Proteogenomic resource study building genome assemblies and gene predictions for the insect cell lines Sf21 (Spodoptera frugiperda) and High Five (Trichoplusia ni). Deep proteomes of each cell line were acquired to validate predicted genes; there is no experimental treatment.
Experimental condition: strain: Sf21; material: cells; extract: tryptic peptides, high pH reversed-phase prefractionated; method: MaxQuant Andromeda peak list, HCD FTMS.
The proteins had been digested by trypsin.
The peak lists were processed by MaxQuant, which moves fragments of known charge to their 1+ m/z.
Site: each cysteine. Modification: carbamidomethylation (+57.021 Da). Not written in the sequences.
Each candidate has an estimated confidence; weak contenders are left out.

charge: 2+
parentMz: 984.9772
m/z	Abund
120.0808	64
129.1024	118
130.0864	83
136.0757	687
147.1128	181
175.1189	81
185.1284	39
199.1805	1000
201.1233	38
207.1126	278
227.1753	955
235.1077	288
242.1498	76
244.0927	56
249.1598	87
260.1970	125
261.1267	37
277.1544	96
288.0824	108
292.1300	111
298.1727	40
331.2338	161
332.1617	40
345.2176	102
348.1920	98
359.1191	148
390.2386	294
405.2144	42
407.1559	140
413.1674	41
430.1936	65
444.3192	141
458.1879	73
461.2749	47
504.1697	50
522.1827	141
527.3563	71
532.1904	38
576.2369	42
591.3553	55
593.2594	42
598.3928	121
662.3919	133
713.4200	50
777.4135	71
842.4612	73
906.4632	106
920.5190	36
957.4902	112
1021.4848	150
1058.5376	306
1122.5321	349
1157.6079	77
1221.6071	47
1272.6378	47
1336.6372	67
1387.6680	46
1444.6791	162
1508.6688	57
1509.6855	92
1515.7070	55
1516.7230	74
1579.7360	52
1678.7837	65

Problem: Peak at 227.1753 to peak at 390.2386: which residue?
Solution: Spacing 163.0633 -> tyrosine (Y), residue mass 163.0633.

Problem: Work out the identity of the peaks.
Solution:
ion	m/z
y1 +K	147.11
y2 +L	260.20
y3 +A	331.23
y4 +L	444.32
y5 +M[+15.9949]	591.36
y6 +A	662.39
y7 +D	777.41
y8 +E	906.46
y9 +D	1021.48
y10 +T	1122.53
y11 +V	1221.61
y12 +D	1336.64
y14 +GD	1508.67
y15 +A	1579.74
b2 +II	227.18
b3 +Y	390.24
b4 +A	461.27
y1-H2O	129.10
y1-NH3	130.09
y5-CH4SO	527.36
y6-CH4SO	598.39
y7-CH4SO	713.42
y8-CH4SO	842.46
y9-CH4SO	957.49
y10-CH4SO	1058.54
y11-CH4SO	1157.61
y12-CH4SO	1272.64
y13-CH4SO	1387.67
y14-CH4SO	1444.68
y16-CH4SO	1678.78
a2	199.18
internal LA	185.13
internal VT	201.12
internal YA-CO	207.11
internal YA	235.11
internal AGD	244.09
internal IY-CO	249.16
internal M[+15.9949]L	261.13
internal IY	277.15
internal GDD	288.08
internal YAG	292.13
internal AM[+15.9949]L	332.16
internal IYA	348.19
internal AGDD	359.12
internal IYAG	405.21
internal YAGD	407.16
Imm-Y	136.08

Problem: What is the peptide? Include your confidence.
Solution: IIYAGDDVTDEDAM[+15.9949]LALK (secure)

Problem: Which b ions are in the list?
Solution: b2, b3 and b4.

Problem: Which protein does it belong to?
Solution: Trehalose-6-phosphate synthase (TPS, A0A862WAY8, Spodoptera frugiperda), residues 716 to 733 (shared; other genes: 3).

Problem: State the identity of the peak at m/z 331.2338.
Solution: Ion: y3. m/z: 331.2338. Corresponds to the last 3 residues (ALK), charge 1+.